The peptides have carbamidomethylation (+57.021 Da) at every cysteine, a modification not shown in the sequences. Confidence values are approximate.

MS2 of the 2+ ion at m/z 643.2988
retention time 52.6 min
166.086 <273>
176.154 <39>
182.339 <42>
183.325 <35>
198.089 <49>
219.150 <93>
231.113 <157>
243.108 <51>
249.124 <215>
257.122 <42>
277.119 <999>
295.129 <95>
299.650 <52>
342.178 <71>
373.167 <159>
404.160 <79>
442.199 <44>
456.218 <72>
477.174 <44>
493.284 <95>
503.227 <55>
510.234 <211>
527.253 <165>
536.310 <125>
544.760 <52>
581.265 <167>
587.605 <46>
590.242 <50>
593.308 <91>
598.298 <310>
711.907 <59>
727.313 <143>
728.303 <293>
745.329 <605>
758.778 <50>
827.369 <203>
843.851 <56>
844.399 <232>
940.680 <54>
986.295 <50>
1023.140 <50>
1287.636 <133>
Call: QNVNAAM(ox)VFEF (confidence 0.99)
Modifications: oxidation on M7
Elemental formula: C57H84N14O18S
Monoisotopic mass: 1284.5809 Da
Intensity explained: 69%
Bond coverage: 9 of 10
Observed mass: 1284.583 Da
Termini: one end was not made by the enzyme
Residues the ladder does not order: Q1-N2
Interpreted peaks: y1+ = 166.09 | b2+ = 243.11 | int. NAA = 257.12 | y2-H2O+ = 277.12 | y2+ = 295.13 | b3+ = 342.18 | int. NAAM(ox) = 404.16 | y3+ = 442.20 | b4+ = 456.22 | b5-NH3+ = 510.23 | b5+ = 527.25 | b6-NH3+ = 581.27 | b6+ = 598.30 | b7-H2O+ = 727.31 | b7-NH3+ = 728.30 | b7+ = 745.33 | b8-NH3+ = 827.37 | b8+ = 844.40

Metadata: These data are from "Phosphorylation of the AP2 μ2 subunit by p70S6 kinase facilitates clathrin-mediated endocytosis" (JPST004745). organism=Rattus rattus. The study asks whether p70S6 kinase phosphorylates the μ2 subunit (Ap2m1) of the endocytic adaptor complex AP2. Protease: trypsin. Run on LTQ Orbitrap Elite.